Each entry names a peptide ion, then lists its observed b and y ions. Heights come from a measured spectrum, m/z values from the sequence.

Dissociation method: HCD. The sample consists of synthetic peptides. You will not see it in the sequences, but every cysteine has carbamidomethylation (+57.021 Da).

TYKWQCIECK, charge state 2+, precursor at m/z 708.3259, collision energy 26
147.1128 7 y1
265.1183 13 b2
307.1435 31 y2
393.2133 12 b3
436.1860 14 y3
512.2230 1 y7^2
549.2701 7 y4
576.2704 100 y8^2
579.2925 19 b4
635.2732 1 b9^2
657.8021 20 y9^2
707.3511 10 b5
709.3008 34 y5
837.3593 34 y6
867.3818 3 b6
980.4658 6 b7
1023.4387 84 y7
1109.5084 12 b8
1151.5336 26 y8
1269.5391 3 b9

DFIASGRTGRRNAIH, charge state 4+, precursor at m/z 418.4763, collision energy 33
156.0768 27 y1
263.1026 8 b2
269.1608 1 y2
305.6746 1 y5^2
340.1979 1 y3
376.1867 1 b3
379.8831 1 y10^3
406.5548 1 b11^3
408.8938 7 y11^3
412.2359 1 y7^2
432.5728 78 y12^3
444.5691 1 b12^3
462.7597 1 y8^2
470.2675 100 y13^3
519.2903 5 y14^3
540.8103 1 y9^2
569.3210 1 y10^2
609.3286 1 b11^2
610.3420 1 y5
612.8370 2 y11^2
648.3556 4 y12^2

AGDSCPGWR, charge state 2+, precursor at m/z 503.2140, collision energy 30
129.0659 10 b2
175.1190 11 y1
244.0928 11 b3
258.1399 3 y4^2
331.1248 7 b4
338.1552 4 y5^2
361.1983 2 y2
418.2197 5 y3
491.1555 4 b5
515.2725 100 y4
675.3032 20 y5
762.3351 21 y6
877.3621 11 y7
934.3836 8 y8

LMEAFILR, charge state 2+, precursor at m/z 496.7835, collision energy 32
175.1190 9 y1
245.1318 16 b2
274.6814 1 y4^2
288.2030 7 y2
374.1744 4 b3
401.2871 7 y3
440.2415 1 y7^2
445.2115 1 b4
548.3555 16 y4
619.3926 35 y5
705.3640 1 b6
748.4352 100 y6
879.4757 27 y7

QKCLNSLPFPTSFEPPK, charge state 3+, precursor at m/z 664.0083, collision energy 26
147.1128 10 y1
341.2183 20 y3
366.1789 8 b6^2
422.7209 10 b7^2
451.7346 50 y8^2
471.2473 3 b8^2
525.2687 8 y9^2
573.7951 39 y10^2
617.3293 3 y5
704.3614 9 y6
731.3505 9 b6
805.4091 9 y7
844.4346 25 b7
902.4618 100 y8
931.4795 4 y16^2
1049.5303 14 y9
1088.5558 10 b9
1146.5830 86 y10

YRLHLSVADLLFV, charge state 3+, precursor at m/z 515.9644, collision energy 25
118.0863 15 y1
265.1547 36 y2
470.7718 3 b8^2
528.2853 74 b9^2
584.8273 100 b10^2
641.3693 55 b11^2
683.3987 1 b5
714.9036 12 b12^2
869.4992 1 b7
1055.5632 4 b9
1168.6473 8 b10
1281.7313 2 b11

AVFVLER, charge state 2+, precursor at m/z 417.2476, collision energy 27
171.1128 28 b2
175.1190 14 y1
304.1616 5 y2
318.1812 6 b3
332.1949 6 y5^2
417.2456 61 y3
417.2496 61 b4
516.3140 34 y4
663.3824 100 y5
762.4509 1 y6

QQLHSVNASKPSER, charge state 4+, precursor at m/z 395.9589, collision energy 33
175.1190 14 y1
244.6268 22 y4^2
352.1903 8 y6^2
387.7089 4 y7^2
391.1936 18 y3
404.5424 4 y11^3
444.7303 9 y8^2
488.2463 100 y4
537.7805 5 y10^2
606.3100 4 y11^2
616.3413 6 y5
703.3734 14 y6
888.4534 3 y8